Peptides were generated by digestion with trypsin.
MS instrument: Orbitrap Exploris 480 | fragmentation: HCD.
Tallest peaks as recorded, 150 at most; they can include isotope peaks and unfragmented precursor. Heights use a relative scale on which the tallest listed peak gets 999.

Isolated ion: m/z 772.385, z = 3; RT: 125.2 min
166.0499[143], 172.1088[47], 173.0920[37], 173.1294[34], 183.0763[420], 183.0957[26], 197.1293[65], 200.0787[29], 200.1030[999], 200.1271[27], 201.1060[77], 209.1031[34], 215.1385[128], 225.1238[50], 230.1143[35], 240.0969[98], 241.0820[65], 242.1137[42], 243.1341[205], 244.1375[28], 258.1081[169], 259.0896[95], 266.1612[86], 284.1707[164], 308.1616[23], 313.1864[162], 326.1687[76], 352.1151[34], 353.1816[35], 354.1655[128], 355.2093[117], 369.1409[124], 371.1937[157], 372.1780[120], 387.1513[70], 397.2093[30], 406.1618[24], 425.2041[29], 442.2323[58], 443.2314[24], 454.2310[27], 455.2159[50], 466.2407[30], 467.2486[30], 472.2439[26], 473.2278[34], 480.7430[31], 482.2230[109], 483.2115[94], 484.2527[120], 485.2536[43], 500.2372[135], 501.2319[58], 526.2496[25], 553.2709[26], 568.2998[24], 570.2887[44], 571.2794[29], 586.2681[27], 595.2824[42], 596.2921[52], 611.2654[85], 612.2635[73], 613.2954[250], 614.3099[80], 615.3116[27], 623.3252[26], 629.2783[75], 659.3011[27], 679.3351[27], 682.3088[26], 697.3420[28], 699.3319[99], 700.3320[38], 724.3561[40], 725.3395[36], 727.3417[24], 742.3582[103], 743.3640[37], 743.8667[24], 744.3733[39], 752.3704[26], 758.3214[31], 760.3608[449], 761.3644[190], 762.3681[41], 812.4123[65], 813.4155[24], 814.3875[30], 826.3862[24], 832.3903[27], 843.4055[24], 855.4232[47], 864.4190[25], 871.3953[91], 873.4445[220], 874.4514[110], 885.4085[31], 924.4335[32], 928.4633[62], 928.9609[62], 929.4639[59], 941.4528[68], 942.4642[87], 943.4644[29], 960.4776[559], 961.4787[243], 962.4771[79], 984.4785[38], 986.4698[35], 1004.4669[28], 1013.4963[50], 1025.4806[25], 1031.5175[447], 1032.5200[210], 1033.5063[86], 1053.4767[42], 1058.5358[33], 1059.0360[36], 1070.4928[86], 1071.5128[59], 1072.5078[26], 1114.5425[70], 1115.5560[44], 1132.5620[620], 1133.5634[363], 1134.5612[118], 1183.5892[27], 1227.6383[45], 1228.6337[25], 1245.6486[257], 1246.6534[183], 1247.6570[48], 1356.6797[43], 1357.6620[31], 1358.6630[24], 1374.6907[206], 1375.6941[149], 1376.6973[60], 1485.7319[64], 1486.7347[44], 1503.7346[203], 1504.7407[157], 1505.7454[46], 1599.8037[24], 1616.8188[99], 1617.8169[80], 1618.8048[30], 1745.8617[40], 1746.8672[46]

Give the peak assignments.
ion	m/z
b2	200.1030
y10	1132.5620
y8	960.4776
y6	760.3608
y9	1031.5175
b2-NH3	183.0763
y10 isotope	1133.5634
y11	1245.6486
y5	613.2954
y8 isotope	961.4787
y7	873.4445
y9 isotope	1032.5200
y12	1374.6907
internal LE	243.1341
y13	1503.7346
y6 isotope	761.3644
y11 isotope	1246.6534
internal EQ	258.1081
y2	284.1707
b3	313.1864
y13 isotope	1504.7407
internal QLE	371.1937
y12 isotope	1375.6941
internal LEQE	500.2372
internal LT	215.1385
internal ELE-H2O	354.1655
internal EQE-H2O	369.1409
y4	484.2527
internal ELE	372.1780
y10 2nd isotope	1134.5612
y3	355.2093
y7 isotope	874.4514
y6-H2O	742.3582
b6	699.3319
y14	1616.8188
internal EQ-H2O	240.0969
y8-H2O	942.4642
b9	1070.4928
y2-H2O	266.1612
y14 isotope	1617.8169
y8 2nd isotope	962.4771
b2 isotope	201.1060
y10-H2O	1114.5425
internal EQE	387.1513
b8	941.4528
internal LT-H2O	197.1293
b7	812.4123
y13-H2O	1485.7319
y16-H2O 2+ isotope	928.9609
y16-H2O 2+	928.4633
y12 2nd isotope	1376.6973
y16-H2O 2+ 2nd isotope	929.4639
b4	442.2323
internal LE-H2O	225.1238
y9-H2O	1013.4963
y11 2nd isotope	1247.6570
a2	172.1088
y15 isotope	1746.8672
y13 2nd isotope	1505.7454
y11-H2O	1227.6383
y13-H2O isotope	1486.7347
b5	570.2887
y4 isotope	485.2536
y12-H2O	1356.6797
y5-H2O	595.2824
b9-NH3	1053.4767
y6 2nd isotope	762.3681
y15	1745.8617
b6 isotope	700.3320
y6-H2O isotope	743.3640
internal TA	173.0920
y18 2+ isotope	1059.0360
internal QLE-H2O	353.1816
internal EQ-CO	230.1143
internal AH	209.1031
internal EELT	473.2278
y18 2+	1058.5358
b8-NH3	924.4335
y8 2+	480.7430
y12-NH3	1357.6620
y4-H2O	466.2407
y8-H2O isotope	943.4644
b4-NH3	425.2041
internal LE isotope	244.1375
b10	1183.5892
y12-NH3 2+	679.3351
y13 2+	752.3704
b6-NH3	682.3088
y11 2+	623.3252
y15-H2O 2+	864.4190
y11-H2O isotope	1228.6337
y12-NH3 isotope	1358.6630
internal FEE	406.1618
y14-NH3	1599.8037
b4 isotope	443.2314
b7 isotope	813.4155

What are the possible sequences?
1. AQLEQELEELTASLFEEAHK [99%]

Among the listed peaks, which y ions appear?
y2, y3, y4, y5, y6, y7, y8, y9, y10, y11, y12, y13, y14, y15 and y18.

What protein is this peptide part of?
Guanine nucleotide exchange factor for Rab-3A (Rab3il1, Q8VDV3), residues 106 to 125.

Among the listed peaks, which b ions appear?
b2, b3, b4, b5, b6, b7, b8, b9 and b10.